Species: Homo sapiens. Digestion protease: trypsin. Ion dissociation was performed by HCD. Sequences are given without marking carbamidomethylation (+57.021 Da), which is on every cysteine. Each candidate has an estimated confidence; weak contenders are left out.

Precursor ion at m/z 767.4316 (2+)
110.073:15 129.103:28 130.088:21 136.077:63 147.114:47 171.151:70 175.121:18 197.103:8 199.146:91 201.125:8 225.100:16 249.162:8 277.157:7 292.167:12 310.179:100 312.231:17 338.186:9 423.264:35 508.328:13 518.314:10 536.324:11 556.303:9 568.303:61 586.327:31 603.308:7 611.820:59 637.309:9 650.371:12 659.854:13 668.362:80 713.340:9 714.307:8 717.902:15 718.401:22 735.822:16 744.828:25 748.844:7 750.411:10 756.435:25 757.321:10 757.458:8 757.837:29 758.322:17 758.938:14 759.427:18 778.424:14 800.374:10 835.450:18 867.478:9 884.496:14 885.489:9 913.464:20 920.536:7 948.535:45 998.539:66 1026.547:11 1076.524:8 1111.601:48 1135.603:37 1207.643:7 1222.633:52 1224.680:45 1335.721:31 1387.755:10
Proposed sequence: VVLSHNQGLYLYK
Certainty: 0.99
Modified residues: none | Calculated monoisotopic mass: 1532.8351 Da | Precursor mass error: +8.8 ppm | Share of listed intensity explained: 83% | Residues whose order the peaks leave open: none
Peaks accounted for: 147.11 y(1); 310.18 y(2); 423.26 y(3); 586.33 y(4); 756.44 y(6); 884.50 y(7); 998.54 y(8); 1135.60 y(9); 568.30 y(9)++; 1222.63 y(10); 611.82 y(10)++; 1335.72 y(11); 668.36 y(11)++; 717.90 y(12)++; 199.15 b(2); 312.23 b(3); 536.32 b(5); 650.37 b(6); 778.42 b(7); 835.45 b(8); 948.54 b(9); 1111.60 b(10); 556.30 b(10)++; 1224.68 b(11); 1387.76 b(12); 129.10 y(1)-H2O; 130.09 y(1)-NH3; 292.17 y(2)-H2O; 603.31 y(10)-NH3++; 659.85 y(11)-NH3++; 518.31 b(5)-H2O; 171.15 a(2); 508.33 a(5); 920.54 a(9); 197.10 int. SH-CO; 201.13 int. LS; 225.10 int. SH; 249.16 int. LY-CO; 277.16 int. LY; 338.19 int. LSH; 110.07 H immonium; 136.08 Y immonium; 718.40 y(12)++ M+1